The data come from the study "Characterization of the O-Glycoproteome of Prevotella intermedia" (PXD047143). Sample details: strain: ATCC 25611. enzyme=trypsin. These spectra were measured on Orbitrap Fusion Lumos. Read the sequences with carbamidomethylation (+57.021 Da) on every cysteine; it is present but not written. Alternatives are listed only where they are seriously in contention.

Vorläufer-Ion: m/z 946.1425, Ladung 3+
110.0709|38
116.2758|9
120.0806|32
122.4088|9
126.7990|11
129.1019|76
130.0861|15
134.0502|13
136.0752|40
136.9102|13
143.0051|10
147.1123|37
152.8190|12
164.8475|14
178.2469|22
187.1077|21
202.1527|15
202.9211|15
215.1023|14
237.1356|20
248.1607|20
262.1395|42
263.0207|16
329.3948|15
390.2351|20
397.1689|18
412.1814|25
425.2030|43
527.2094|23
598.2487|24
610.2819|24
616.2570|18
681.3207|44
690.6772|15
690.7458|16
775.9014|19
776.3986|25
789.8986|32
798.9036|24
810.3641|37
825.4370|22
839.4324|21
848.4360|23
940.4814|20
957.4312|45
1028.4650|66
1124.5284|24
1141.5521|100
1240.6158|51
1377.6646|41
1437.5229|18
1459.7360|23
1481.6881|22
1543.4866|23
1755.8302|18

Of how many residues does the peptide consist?
Residues: 25.

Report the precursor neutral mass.
The neutral mass is 2835.406 Da, from (m/z − 1.00728) × 3.

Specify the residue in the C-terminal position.
The residue is lysine (K).

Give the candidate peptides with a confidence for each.
EGKDDAIFKNDLLHVIAFEAGQYDK, very high, 99%

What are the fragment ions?
147.11 y1, 262.14 y2, 425.20 y3, 610.28 y5, 681.32 y6, 810.36 y7, 957.43 y8, 1028.47 y9, 1141.55 y10, 1240.62 y11, 1377.66 y12, 616.26 b6, 1459.74 b13, 798.90 b14(2+), 848.44 b15(2+), 129.10 y1-H2O, 130.09 y1-NH3, 397.17 y7-NH3(2+), 1124.53 y10-NH3, 412.18 b4-H2O, 527.21 b5-H2O, 598.25 b6-H2O, 789.90 b14-H2O(2+), 839.43 b15-H2O(2+), 237.14 HV internal, 110.07 immonium H, 120.08 immonium F, 136.08 immonium Y

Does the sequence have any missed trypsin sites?
The chain stayed uncut after K3 and K9, which makes 2.

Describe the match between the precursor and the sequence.
m/z calculated: 946.1433. Resulting error: -0.8 ppm.

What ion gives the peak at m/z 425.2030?
The annotation at m/z 425.2030 is y3, which stands for the last 3 residues (YDK), charge 1+.